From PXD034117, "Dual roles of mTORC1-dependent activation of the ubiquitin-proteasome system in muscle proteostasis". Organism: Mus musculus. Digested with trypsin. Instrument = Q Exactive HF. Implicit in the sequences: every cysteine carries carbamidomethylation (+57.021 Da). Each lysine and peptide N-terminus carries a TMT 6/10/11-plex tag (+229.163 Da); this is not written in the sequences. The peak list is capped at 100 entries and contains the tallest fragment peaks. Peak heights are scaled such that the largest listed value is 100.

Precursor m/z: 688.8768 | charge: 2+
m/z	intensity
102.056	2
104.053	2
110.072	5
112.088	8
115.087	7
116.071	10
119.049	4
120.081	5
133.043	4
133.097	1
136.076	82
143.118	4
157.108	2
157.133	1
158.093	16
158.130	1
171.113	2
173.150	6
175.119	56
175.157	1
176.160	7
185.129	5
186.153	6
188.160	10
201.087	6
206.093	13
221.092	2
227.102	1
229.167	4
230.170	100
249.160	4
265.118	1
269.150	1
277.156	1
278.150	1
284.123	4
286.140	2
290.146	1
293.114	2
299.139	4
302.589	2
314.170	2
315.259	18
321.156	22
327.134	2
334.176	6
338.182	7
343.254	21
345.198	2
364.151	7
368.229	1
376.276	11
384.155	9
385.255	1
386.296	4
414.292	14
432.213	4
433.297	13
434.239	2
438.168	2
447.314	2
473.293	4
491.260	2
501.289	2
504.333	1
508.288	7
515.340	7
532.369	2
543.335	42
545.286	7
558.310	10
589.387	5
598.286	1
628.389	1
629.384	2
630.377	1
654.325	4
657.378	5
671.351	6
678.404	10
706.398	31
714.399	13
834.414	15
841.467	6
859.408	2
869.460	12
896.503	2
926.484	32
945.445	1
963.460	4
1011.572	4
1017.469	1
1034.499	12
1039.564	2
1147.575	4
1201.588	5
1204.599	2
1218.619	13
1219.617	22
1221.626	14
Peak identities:
y1 +R	175.12
y2 +Y	338.18
y4 +GL	508.29
y5 +Y	671.35
y6 +Y	834.41
y7 +E	963.46
y8 +A	1034.50
b1 +L	343.25
b2 +A	414.29
b3 +E	543.34
b4 +Y	706.40
b5 +Y	869.46
b6 +G	926.48
b7 +L	1039.56
y1-H2O	157.11
y1-NH3	158.09
y2-NH3	321.16
y3-NH3	434.24
y4-NH3	491.26
y5-NH3	654.33
y7-H2O	945.45
y8-NH3	1017.47
a1	315.26
a2	386.30
a3	515.34
a4	678.40
a5	841.47
a7	1011.57
int. GL-CO	143.12
int. GL	171.11
int. AE	201.09
int. YG	221.09
int. LY-CO	249.16
int. EY-CO	265.12
int. LY	277.16
int. EY	293.11
int. YY-CO	299.14
int. YY	327.13
int. YGL	334.18
int. AEY	364.15
int. YYG	384.16
imm E	102.06
imm R-NH3	112.09
imm Y	136.08
whole tag	230.17
Top hit: LAEYYGLYR
Confidence: 0.99
Modifications: only the fixed ones | Monoisotopic mass: 1375.7339 Da | Mass error: +3.7 ppm | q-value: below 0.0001 | Precursor neutral mass: 1375.739 Da